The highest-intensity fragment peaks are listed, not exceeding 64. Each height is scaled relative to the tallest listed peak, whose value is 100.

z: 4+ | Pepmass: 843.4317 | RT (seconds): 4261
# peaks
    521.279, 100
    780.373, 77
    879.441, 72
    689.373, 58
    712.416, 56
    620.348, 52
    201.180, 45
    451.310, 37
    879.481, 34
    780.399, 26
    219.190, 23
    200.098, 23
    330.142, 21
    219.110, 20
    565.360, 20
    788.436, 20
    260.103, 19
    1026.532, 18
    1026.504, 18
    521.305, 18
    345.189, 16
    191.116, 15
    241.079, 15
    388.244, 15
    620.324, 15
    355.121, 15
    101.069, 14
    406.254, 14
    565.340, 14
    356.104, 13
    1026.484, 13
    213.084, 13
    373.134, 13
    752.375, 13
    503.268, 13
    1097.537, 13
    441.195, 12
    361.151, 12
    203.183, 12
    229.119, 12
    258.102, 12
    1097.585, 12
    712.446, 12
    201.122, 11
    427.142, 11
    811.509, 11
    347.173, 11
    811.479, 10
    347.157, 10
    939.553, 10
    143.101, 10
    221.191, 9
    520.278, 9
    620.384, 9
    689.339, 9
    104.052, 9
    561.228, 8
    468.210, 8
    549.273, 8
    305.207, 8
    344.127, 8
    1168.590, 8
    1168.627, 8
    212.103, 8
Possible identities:
- (itraq8)-TDVC(cam)VFAAQEDLETMQAFAQVFNK(itraq8) (99%)
Mods: an iTRAQ 8-plex tag on the N-terminus, carbamidomethylation on C4 and an iTRAQ 8-plex tag on K24; Elemental formula: C135[13C]14H232N36[15N]2O46S2; Mass error: +4.2 ppm; Share of listed intensity explained: 41%; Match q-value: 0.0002; Source protein: eIF5-mimic protein 2 (Bzw1, Q6P7P5); Location: 93-116; Residues the ladder does not order: Q9-A19
Assigned peaks: 521.28 = b2 | 879.44 = b5 | 712.42 = y3 | 620.35 = b3 | 451.31 = y1 | 780.40 = b4 | 565.36 = y2 | 1026.53 = b6 | 355.12 = int QED-18 | 101.07 = Imm-Q | 406.25 = b1 | 373.13 = int QED | 503.27 = b2-18 | 1097.54 = b7 | 361.15 = int TMQ | 811.51 = y4 | 939.55 = y5 | 104.05 = Imm-M | 1168.59 = b8

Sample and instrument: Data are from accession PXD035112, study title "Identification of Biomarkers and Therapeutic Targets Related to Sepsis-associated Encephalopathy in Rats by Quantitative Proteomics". The biological source of the sample is Rattus norvegicus. Conditions of this sample: strain: Sprague-Dawley; material: whole brain tissue; time: 24 h after surgery; mixed groups: cecal ligation and puncture sepsis and sham surgery. Digestion: trypsin. Acquisition was done on TripleTOF 5600.